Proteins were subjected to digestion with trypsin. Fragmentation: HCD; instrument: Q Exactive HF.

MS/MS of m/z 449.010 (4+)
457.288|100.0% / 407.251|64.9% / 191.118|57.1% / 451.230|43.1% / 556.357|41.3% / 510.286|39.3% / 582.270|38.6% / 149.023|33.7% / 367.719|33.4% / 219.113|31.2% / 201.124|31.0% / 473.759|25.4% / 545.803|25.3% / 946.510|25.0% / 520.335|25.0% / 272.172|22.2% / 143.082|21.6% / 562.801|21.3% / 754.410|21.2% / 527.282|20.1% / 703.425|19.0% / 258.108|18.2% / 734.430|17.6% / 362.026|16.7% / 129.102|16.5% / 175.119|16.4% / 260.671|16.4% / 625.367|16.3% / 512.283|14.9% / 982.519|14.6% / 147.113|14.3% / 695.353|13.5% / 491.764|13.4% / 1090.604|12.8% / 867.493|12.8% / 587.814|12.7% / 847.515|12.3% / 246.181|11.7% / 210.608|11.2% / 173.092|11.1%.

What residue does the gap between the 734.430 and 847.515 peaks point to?
Delta = 113.085; match: leucine or isoleucine (L/I) (residue mass 113.084).

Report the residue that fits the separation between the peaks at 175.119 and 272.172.
The two peaks differ by 97.053; this matches proline (P), residue mass 97.053.

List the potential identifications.
RLHLVDLN(+0.98)GAFVGKPR, probability 0.90

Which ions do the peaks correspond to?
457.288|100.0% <y4> / 407.251|64.9% <b3> / 191.118|57.1% <internal AF-CO> / 451.230|43.1% <?> / 556.357|41.3% <y5> / 510.286|39.3% <b9 2+> / 582.270|38.6% <?> / 149.023|33.7% <?> / 367.719|33.4% <b6 2+> / 219.113|31.2% <internal AF> / 201.124|31.0% <?> / 473.759|25.4% <y9 2+> / 545.803|25.3% <b10 2+> / 946.510|25.0% <y9> / 520.335|25.0% <b4> / 272.172|22.2% <y2> / 143.082|21.6% <?> / 562.801|21.3% <?> / 754.410|21.2% <?> / 527.282|20.1% <?> / 703.425|19.0% <y6> / 258.108|18.2% <?> / 734.430|17.6% <b6> / 362.026|16.7% <?> / 129.102|16.5% <?> / 175.119|16.4% <y1> / 260.671|16.4% <b4 2+> / 625.367|16.3% <?> / 512.283|14.9% <?> / 982.519|14.6% <?> / 147.113|14.3% <?> / 695.353|13.5% <?> / 491.764|13.4% <?> / 1090.604|12.8% <b10> / 867.493|12.8% <?> / 587.814|12.7% <y11 2+> / 847.515|12.3% <b7> / 246.181|11.7% <?> / 210.608|11.2% <?> / 173.092|11.1% <?>.

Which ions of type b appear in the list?
b3, b4, b6, b7, b9 and b10.

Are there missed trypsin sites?
Missed cleavage count: 1; located after R1.

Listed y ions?
y1, y2, y4, y5, y6, y9 and y11.